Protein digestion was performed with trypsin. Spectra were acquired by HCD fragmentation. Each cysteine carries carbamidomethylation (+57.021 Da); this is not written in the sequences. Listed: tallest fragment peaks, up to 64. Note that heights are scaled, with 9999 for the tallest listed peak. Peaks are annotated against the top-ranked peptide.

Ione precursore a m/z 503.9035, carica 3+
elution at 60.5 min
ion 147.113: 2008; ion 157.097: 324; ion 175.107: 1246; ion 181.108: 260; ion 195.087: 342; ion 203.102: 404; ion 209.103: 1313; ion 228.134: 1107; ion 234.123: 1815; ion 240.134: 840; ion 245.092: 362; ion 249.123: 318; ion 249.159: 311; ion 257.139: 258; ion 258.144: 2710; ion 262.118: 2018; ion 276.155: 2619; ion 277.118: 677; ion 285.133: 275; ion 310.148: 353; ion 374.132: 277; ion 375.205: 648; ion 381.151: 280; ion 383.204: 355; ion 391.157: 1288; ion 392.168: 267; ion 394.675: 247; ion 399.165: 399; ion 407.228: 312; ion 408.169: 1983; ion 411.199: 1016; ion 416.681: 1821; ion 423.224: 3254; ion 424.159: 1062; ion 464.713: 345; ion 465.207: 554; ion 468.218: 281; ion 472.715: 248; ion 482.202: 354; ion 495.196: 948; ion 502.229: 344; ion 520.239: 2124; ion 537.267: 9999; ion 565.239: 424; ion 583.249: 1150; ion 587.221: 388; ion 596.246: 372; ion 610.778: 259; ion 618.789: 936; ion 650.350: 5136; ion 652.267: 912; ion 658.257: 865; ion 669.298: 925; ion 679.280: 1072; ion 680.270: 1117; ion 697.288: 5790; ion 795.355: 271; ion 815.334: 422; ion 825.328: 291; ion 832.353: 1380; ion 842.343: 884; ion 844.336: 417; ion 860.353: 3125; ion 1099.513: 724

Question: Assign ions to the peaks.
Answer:
147.113 y(1) +K
276.155 y(2) +E
423.224 y(3) +F
537.267 y(4) +N
650.350 y(5) +I
1099.513 y(9)
618.789 y(10)^2+ +H
203.102 b(2) +TT
411.199 b(4) +AH
468.218 b(5) +G
583.249 b(6) +D
697.288 b(7) +N
860.353 b(8) +Y
258.144 y(2)-18
520.239 y(4)-17
565.239 b(6)-18
679.280 b(7)-18
680.270 b(7)-17
842.343 b(8)-18
175.107 a(2)
383.204 a(4)
669.298 a(7)
832.353 a(8)
181.108 internal-AH-28
195.087 internal-HG
209.103 internal-AH
228.134 internal-IN
234.123 internal-NF-28
249.123 internal-FE-28
262.118 internal-NF
277.118 internal-FE
310.148 internal-TAH
375.205 internal-INF
381.151 internal-AHGD
424.159 internal-HGDN

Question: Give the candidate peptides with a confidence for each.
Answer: TTAHGDNYINFEK
Probability correct: 0.99

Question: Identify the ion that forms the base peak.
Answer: Ion y(4) is the peak at m/z 537.267: the last 4 residues (NFEK), charge 1+.

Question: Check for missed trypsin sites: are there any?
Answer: Count: 0.